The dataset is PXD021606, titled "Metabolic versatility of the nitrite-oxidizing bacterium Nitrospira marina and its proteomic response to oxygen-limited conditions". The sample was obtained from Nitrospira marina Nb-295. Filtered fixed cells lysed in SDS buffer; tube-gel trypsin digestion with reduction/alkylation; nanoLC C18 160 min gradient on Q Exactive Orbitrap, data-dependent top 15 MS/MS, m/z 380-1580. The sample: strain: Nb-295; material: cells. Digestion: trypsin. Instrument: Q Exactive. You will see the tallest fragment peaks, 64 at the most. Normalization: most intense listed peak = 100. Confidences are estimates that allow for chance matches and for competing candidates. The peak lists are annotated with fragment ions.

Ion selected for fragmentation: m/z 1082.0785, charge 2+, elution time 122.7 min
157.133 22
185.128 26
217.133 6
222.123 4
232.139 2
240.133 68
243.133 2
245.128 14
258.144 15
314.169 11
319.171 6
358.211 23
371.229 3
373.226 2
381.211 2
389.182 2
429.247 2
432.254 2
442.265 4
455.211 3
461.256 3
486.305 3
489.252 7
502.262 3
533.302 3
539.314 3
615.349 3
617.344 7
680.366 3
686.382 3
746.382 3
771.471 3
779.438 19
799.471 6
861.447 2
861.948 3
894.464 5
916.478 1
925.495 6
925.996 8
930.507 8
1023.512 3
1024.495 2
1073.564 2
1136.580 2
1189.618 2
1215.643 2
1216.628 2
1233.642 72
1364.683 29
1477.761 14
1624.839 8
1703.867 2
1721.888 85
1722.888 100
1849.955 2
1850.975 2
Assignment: unknown
Neutral mass: 2162.142 Da